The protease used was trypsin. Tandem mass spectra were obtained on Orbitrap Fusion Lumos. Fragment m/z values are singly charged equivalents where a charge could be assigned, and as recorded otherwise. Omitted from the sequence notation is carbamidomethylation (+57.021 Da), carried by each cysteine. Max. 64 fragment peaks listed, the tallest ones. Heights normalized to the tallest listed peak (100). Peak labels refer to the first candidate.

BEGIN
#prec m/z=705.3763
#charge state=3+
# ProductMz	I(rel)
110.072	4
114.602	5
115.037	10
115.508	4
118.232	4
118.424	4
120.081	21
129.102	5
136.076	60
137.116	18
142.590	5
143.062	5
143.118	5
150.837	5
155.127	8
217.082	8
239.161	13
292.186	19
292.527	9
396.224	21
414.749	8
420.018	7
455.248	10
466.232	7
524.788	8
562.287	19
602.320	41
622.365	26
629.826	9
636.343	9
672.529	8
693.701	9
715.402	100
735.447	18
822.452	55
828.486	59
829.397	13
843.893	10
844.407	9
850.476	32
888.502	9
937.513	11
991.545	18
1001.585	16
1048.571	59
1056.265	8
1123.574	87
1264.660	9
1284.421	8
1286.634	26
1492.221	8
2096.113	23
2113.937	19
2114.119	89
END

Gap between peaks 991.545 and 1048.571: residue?
The match is glycine (G): gap 57.026, residue mass 57.021.

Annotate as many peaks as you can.
155.127 y1+, 292.186 y2+, 455.248 y3+, 602.320 y4+, 715.402 y5+, 828.486 y6+, 414.749 y6++, 991.545 y7+, 1048.571 y8+, 524.788 y8++, 622.365 b6+, 735.447 b7+, 850.476 b8+, 937.513 b9+, 1123.574 b11+, 562.287 b11++, 1286.634 b12+, 137.116 y1-H2O+, 2114.119 precursor+, 217.082 internal SE, 110.072 imm(H), 120.081 imm(F), 136.076 imm(Y)

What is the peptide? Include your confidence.
ASIK(+8.01)DVLDSEGYLLFYHK(+8.01)
Reliability: 99%

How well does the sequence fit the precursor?
theoretical_mz=705.3762; error=+0.2 ppm.

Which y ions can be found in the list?
y1, y2, y3, y4, y5, y6, y7 and y8.

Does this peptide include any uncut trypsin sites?
None present.